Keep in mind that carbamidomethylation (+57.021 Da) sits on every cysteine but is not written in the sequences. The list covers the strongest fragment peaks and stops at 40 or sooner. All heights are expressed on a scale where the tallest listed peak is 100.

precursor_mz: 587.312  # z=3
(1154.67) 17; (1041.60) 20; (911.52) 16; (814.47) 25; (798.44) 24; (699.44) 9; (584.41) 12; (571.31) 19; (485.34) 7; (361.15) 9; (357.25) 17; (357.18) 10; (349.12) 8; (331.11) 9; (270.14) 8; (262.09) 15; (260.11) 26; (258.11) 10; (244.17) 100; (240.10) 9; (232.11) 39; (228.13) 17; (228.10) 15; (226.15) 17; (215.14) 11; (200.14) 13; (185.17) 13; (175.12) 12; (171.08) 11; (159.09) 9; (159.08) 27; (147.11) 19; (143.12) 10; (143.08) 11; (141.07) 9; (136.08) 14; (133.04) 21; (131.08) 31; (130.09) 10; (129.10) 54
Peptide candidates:
1. ASSTCVINLDDVKIPK	99%
Modifications: only the fixed ones | Theoretical neutral mass: 1758.9186 Da | Matched intensity: 74% | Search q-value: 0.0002 | Precursor neutral mass: 1758.914 Da | Residues whose order the peaks leave open: A1-S2, S3-V6, N8-L9
Annotated peaks:
y1	147.11
y2	244.17
y3	357.25
y4	485.34
y5	584.41
y6	699.44
y7	814.47
y9	1041.60
y10	1154.67
b2	159.08
y1-H2O	129.10
y1-NH3	130.09
y2-H2O	226.15
b2-H2O	141.07
b3-H2O	228.10
a2	131.08
int. IN-CO	200.14
int. IN	228.13
int. CV-CO	232.11
int. CV	260.11
int. TC	262.09
int. STC-H2O	331.11
int. STC	349.12
int. TCV	361.15
Imm-C(cam)	133.04

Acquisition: The sample was obtained from Verticillium dahliae JR2. Conditions of this sample: strain: JR2; material: mycelium; medium: potato dextrose medium; time: 5 days growth; extract: GFP-Trap pull-down eluate. Digestion of the proteins employed trypsin. MS/MS acquired on Q Exactive HF. The peak lists were processed by MaxQuant, which moves fragments of known charge to their 1+ m/z.